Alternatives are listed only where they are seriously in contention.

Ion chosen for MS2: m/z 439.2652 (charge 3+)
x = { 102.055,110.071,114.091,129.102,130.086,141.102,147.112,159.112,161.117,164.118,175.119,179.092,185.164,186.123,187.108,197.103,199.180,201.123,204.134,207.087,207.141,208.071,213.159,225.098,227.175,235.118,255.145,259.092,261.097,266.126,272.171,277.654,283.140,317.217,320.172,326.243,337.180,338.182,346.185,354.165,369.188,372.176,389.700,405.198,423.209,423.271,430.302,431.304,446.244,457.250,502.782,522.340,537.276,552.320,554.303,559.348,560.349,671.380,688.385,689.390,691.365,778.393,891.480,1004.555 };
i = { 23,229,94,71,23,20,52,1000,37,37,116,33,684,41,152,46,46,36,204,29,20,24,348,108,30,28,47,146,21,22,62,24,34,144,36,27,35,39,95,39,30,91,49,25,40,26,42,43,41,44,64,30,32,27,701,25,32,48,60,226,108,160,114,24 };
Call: VIVLLSHPANPR
Estimated probability: 99%
Modified residues: none
Precursor mass error: -2.6 ppm
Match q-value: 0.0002
Labelled peaks: 110.071 is immonium H; 175.119 is y1; 185.164 is a2; 197.103 is SH-CO internal; 199.180 is LL-CO internal; 201.123 is LS internal; 207.087 is SH-H2O internal; 213.159 is b2; 225.098 is SH internal; 227.175 is LL internal; 235.118 is HP internal; 255.145 is y2-NH3; 272.171 is y2; 277.654 is y5 2+; 283.140 is PAN internal; 320.172 is LSH-H2O internal; 326.243 is IVL internal; 338.182 is LSH internal; 346.185 is y6 2+; 369.188 is y3-NH3; 389.700 is y7 2+; 446.244 is y8 2+; 457.250 is y4; 502.782 is y9 2+; 537.276 is y5-NH3; 552.320 is y10 2+; 554.303 is y5; 691.365 is y6; 778.393 is y7; 891.480 is y8; 1004.555 is y9

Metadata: Digest: trypsin. Recorded with HCD fragmentation (instrument: Q Exactive HF).